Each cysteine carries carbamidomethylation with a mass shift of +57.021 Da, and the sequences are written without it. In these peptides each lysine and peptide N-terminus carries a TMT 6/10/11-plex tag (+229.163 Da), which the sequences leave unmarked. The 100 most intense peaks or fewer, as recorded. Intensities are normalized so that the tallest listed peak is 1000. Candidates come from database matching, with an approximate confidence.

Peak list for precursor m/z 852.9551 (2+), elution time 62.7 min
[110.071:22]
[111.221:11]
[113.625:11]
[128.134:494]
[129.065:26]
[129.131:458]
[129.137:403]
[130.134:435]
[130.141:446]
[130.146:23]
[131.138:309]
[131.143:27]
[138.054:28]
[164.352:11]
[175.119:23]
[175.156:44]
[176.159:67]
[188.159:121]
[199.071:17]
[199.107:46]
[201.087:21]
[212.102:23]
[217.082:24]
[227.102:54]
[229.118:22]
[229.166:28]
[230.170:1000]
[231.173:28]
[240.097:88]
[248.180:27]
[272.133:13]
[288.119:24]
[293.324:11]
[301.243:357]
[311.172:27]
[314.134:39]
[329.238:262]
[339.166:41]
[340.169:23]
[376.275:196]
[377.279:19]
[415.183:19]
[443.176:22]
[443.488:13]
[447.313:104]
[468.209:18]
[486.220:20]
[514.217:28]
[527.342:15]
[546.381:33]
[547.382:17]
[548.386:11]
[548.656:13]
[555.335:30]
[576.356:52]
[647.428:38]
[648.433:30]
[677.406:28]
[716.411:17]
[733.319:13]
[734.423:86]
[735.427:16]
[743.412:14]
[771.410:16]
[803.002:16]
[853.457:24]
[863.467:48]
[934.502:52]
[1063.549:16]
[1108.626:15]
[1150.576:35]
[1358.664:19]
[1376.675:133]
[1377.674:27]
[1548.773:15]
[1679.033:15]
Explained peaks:
| m/z | ion |
|---|---|
| 128.134 | reporter ion |
| 129.131 | reporter ion |
| 129.137 | reporter ion |
| 130.134 | reporter ion |
| 130.141 | reporter ion |
| 130.146 | reporter ion |
| 131.138 | reporter ion |
| 131.143 | reporter ion |
| 199.071 | ES-H2O internal |
| 199.107 | PE-CO internal |
| 201.087 | EA internal |
| 217.082 | ES internal |
| 227.102 | PE internal |
| 230.170 | cleaved tag |
| 231.173 | cleaved tag M+1 |
| 288.119 | SEA internal |
| 301.243 | a1 |
| 314.134 | PES internal |
| 329.238 | b1 |
| 376.275 | y1 |
| 377.279 | y1 M+1 |
| 443.176 | PESE internal |
| 447.313 | y2 |
| 514.217 | PESEA internal |
| 527.342 | a3 |
| 555.335 | b3 |
| 576.356 | y3 |
| 677.406 | y4 |
| 716.411 | y5-H2O |
| 734.423 | y5 |
| 735.427 | y5 M+1 |
| 743.412 | a5 |
| 771.410 | b5 |
| 863.467 | y6 |
| 934.502 | y7 |
| 1063.549 | y8 |
| 1150.576 | y9 |
| 1358.664 | y11-H2O |
| 1376.675 | y11 |
| 1377.674 | y11 M+1 |
Ranked matches:
1) VPESEAEGTEAK (confidence 0.99)
Elemental formula: C67[13C]8H123N15[15N]2O27; Theoretical neutral mass: 1703.8983 Da; Error: -1.6 ppm; Explained intensity: 85%; Bonds covered: 10 of 11; From protein: EH domain-binding protein 1-like protein 1 (EHBP1L1, Q8N3D4); Location: 711-722; Observed mass: 1703.896 Da

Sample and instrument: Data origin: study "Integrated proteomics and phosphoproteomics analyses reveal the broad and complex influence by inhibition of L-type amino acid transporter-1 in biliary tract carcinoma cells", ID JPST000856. Species sampled: Homo sapiens. Experimental condition: strain: KKU-213; material: biliary tract cancer cells; extract: whole proteome. The protein sample was treated with trypsin for digestion. The instrument was Q Exactive.